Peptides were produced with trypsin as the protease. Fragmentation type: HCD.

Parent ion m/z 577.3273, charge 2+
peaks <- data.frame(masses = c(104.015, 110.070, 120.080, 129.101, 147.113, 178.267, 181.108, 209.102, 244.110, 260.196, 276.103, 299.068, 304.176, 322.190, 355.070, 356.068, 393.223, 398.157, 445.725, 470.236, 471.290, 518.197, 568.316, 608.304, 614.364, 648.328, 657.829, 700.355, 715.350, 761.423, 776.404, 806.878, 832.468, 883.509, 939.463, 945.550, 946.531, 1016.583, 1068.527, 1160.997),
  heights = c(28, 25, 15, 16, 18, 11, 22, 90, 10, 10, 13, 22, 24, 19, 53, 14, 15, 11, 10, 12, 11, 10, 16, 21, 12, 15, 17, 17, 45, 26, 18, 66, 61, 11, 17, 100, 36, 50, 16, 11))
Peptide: HAIAFASIAPR
P(correct): 0.99
Competing matches: none found
Calculated monoisotopic mass: 1152.6404 Da; Precursor error: -0.3 ppm; Matched intensity: 47%; Bond coverage: 5 of 10; Precursor neutral mass: 1152.640 Da; Residues the ladder does not order: A6-R11
Labelled peaks: 110.070 [imm H], 120.080 [imm F], 181.108 [a2], 209.102 [b2], 304.176 [b3-H2O], 322.190 [b3], 393.223 [b4], 568.316 [p-H2O(2+)], 614.364 [y6], 761.423 [y7], 832.468 [y8], 945.550 [y9], 1016.583 [y10]